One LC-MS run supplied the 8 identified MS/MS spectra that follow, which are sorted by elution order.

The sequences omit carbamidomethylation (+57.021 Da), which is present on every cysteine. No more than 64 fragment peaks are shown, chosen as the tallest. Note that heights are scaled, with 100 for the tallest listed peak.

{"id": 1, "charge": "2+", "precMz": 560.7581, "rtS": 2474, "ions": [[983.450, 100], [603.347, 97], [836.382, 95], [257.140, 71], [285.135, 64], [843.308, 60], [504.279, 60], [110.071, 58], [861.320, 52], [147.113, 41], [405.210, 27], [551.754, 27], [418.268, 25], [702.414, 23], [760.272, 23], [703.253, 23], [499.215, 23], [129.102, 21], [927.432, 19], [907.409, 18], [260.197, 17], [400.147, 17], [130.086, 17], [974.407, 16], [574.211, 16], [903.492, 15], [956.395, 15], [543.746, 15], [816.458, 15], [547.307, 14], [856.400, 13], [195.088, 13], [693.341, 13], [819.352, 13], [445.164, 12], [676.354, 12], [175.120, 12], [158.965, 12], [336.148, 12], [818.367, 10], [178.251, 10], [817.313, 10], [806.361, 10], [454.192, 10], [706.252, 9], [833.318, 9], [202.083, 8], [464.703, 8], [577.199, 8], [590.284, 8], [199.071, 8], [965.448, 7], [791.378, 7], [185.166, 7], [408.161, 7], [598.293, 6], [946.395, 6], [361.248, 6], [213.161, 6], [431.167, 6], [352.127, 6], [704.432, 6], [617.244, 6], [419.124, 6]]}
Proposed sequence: HFCEEGTIK
Reliability: 0.99
Observed mass: 1119.502 Da
Peaks accounted for: 147.113 (y_1); 260.197 (y_2); 361.248 (y_3); 418.268 (y_4); 547.307 (y_5); 676.354 (y_6); 836.382 (y_7); 983.450 (y_8); 285.135 (b_2); 445.164 (b_3); 574.211 (b_4); 703.253 (b_5); 352.127 (b_5^2+); 760.272 (b_6); 861.320 (b_7); 431.167 (b_7^2+); 974.407 (b_8); 129.102 (y_1-H2O); 130.086 (y_1-NH3); 818.367 (y_7-H2O); 819.352 (y_7-NH3); 965.448 (y_8-H2O); 843.308 (b_7-H2O); 956.395 (b_8-H2O); 257.140 (a_2); 551.754 (parent-H2O^2+); 419.124 (int CEE); 110.071 (immonium H)

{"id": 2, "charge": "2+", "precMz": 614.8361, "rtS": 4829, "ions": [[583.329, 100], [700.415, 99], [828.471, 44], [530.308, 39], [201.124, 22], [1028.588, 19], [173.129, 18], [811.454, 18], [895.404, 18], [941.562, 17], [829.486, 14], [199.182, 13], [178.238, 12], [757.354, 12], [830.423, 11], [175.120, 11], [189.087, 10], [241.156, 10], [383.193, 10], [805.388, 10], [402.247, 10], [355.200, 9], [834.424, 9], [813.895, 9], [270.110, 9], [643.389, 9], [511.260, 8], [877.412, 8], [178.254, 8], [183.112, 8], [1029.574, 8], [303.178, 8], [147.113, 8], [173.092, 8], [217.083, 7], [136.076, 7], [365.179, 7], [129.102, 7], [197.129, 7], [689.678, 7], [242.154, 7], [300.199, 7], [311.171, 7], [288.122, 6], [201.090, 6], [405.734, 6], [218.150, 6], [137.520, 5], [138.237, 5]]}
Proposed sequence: EASLQGLGAVQR
Reliability: 0.99
Observed mass: 1227.658 Da
Peaks accounted for: 175.120 (y_1); 303.178 (y_2); 402.247 (y_3); 530.308 (y_5); 643.389 (y_6); 700.415 (y_7); 828.471 (y_8); 941.562 (y_9); 1028.588 (y_10); 201.090 (b_2); 288.122 (b_3); 811.454 (y_8-NH3); 270.110 (b_3-H2O); 383.193 (b_4-H2O); 511.260 (b_5-H2O); 173.092 (a_2); 173.129 (int SL-CO); 183.112 (int SL-H2O); 201.124 (int SL)

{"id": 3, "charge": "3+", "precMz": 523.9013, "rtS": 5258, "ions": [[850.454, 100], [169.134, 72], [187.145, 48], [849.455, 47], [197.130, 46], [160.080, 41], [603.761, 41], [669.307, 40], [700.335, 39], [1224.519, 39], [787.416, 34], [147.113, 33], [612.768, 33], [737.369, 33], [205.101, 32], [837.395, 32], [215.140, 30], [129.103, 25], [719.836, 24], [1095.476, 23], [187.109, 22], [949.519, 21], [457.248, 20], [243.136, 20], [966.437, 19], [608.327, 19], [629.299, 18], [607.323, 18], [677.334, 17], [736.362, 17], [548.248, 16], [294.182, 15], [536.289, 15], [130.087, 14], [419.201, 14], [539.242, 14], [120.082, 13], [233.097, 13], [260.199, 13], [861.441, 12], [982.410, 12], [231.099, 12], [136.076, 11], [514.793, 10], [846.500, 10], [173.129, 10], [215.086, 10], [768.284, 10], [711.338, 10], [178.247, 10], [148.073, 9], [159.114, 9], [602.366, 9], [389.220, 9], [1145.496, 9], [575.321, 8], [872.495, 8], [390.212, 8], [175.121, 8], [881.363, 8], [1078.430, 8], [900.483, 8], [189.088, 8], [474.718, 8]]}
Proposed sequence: MTIEEEHAGDYFK
Reliability: 0.99
Observed mass: 1568.682 Da
Peaks accounted for: 147.113 (y_1); 294.182 (y_2); 457.248 (y_3); 629.299 (y_5); 700.335 (y_6); 837.395 (y_7); 419.201 (y_7^2+); 966.437 (y_8); 1095.476 (y_9); 548.248 (y_9^2+); 1224.519 (y_10); 612.768 (y_10^2+); 669.307 (y_11^2+); 719.836 (y_12^2+); 233.097 (b_2); 129.103 (y_1-H2O); 130.087 (y_1-NH3); 474.718 (y_8-H2O^2+); 539.242 (y_9-H2O^2+); 603.761 (y_10-H2O^2+); 215.086 (b_2-H2O); 205.101 (a_2); 120.082 (immonium F); 136.076 (immonium Y)

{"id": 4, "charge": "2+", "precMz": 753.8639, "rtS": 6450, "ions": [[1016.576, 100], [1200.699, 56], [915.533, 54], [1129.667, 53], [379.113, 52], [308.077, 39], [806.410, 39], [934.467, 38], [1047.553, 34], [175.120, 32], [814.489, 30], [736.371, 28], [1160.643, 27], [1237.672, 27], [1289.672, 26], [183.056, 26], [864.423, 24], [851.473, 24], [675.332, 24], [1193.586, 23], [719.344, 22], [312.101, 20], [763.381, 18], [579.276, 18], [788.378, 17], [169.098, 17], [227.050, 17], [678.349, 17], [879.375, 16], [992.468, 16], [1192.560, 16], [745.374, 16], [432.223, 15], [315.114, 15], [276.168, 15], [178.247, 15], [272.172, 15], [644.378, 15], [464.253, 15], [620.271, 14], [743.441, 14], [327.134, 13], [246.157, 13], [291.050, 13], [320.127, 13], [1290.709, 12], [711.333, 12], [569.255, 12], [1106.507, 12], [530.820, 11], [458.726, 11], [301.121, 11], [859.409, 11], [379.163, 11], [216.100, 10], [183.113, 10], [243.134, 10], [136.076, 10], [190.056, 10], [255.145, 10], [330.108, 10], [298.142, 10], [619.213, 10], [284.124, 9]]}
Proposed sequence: NTVDNVTGAIMDTR
Reliability: 0.90
Observed mass: 1505.713 Da
Peaks accounted for: 175.120 (y_1); 276.168 (y_2); 763.381 (y_7); 864.423 (y_8); 1192.560 (y_11); 216.100 (b_2); 745.374 (y_7-H2O); 298.142 (b_3-NH3)

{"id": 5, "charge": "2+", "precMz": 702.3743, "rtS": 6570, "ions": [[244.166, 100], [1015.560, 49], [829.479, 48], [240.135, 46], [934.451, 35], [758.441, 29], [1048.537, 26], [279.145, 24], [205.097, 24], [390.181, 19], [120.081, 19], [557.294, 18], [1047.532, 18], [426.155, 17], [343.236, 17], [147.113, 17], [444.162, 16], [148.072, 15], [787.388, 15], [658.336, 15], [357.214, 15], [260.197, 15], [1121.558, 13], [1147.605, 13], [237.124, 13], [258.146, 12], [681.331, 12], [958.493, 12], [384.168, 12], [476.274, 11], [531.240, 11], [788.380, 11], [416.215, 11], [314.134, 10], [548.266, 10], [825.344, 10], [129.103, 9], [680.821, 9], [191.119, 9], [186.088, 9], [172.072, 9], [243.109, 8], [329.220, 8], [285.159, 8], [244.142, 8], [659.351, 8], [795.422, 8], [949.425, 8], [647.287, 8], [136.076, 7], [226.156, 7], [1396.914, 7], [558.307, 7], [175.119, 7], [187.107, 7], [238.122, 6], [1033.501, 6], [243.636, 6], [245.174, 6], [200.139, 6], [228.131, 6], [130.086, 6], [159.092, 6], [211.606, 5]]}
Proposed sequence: ASVVIFETPDTPK
Reliability: 0.99
Observed mass: 1402.734 Da
Peaks accounted for: 147.113 (y_1); 244.166 (y_2); 557.294 (y_5); 658.336 (y_6); 787.388 (y_7); 934.451 (y_8); 1047.532 (y_9); 258.146 (b_3); 357.214 (b_4); 129.103 (y_1-H2O); 130.086 (y_1-NH3); 226.156 (y_2-H2O); 240.135 (b_3-H2O); 329.220 (a_4); 314.134 (int TPD); 120.081 (immonium F)
Probable co-eluting peptide: FGGQWASTNIVPK (2+, m/z 702.87): 205.097 (b_2); 343.236 (y_3); 390.181 (b_4); 758.441 (y_7); 829.479 (y_8); 1015.560 (y_9)

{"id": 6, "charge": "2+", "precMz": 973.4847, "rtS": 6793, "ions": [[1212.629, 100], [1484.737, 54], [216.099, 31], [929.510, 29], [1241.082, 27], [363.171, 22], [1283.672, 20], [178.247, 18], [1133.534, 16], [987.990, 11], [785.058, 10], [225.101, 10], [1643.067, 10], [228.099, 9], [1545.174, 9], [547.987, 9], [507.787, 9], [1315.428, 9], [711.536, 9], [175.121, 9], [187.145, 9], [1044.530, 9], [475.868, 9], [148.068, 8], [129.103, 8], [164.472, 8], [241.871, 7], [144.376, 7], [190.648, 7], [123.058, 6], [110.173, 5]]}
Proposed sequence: TNFVSNAPAQQLEEIER
Reliability: 0.90
Observed mass: 1944.955 Da
Peaks accounted for: 175.121 (y_1); 1044.530 (y_8); 1212.629 (y_10); 1283.672 (y_11); 1484.737 (y_13); 216.099 (b_2); 363.171 (b_3)

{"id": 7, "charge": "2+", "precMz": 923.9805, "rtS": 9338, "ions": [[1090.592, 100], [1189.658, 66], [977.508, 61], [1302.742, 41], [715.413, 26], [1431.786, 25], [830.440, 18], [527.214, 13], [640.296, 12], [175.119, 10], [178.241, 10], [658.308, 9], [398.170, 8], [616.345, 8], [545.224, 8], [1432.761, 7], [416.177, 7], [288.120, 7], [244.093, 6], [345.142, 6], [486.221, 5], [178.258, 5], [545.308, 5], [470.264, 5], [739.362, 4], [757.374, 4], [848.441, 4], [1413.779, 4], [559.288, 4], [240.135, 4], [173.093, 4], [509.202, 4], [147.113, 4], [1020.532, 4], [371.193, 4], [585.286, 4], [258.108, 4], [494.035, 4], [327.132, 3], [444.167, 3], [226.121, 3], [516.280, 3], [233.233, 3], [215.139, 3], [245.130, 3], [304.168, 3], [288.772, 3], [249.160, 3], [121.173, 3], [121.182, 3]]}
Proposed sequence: TADGAELVIFDVAQLER
Reliability: 0.99
Observed mass: 1845.946 Da
Peaks accounted for: 175.119 (y_1); 545.308 (y_4); 616.345 (y_5); 715.413 (y_6); 830.440 (y_7); 977.508 (y_8); 1090.592 (y_9); 1189.658 (y_10); 1302.742 (y_11); 1431.786 (y_12); 173.093 (b_2); 288.120 (b_3); 345.142 (b_4); 416.177 (b_5); 545.224 (b_6); 658.308 (b_7); 757.374 (b_8); 1413.779 (y_12-H2O); 327.132 (b_4-H2O); 398.170 (b_5-H2O); 527.214 (b_6-H2O); 640.296 (b_7-H2O); 739.362 (b_8-H2O); 244.093 (int ADG); 258.108 (int GAE); 371.193 (int QLE)

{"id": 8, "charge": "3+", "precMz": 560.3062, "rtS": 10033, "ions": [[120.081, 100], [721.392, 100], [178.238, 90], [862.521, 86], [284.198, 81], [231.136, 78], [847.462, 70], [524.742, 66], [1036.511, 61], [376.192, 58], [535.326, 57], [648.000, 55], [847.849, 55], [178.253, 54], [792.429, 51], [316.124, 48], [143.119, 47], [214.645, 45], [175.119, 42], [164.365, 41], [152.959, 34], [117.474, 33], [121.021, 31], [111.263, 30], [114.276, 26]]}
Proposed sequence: GLIVFIDEADAFLQK
Reliability: 0.90
Observed mass: 1677.897 Da
Peaks accounted for: 535.326 (y_4); 721.392 (y_6); 792.429 (y_7); 284.198 (b_3); 143.119 (a_2); 376.192 (int FID); 120.081 (immonium F)

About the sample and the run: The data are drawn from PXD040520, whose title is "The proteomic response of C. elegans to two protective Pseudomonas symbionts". organism=Caenorhabditis elegans. Conditions of this sample: material: whole body; genotype: wild type; treatment: Pseudomonas lurida MYb11; time: 12 h post L4 (young adult); medium: peptone-free medium plates. The digestion used trypsin. For these measurements the instrument was Orbitrap Fusion Lumos and fragmentation was done by HCD.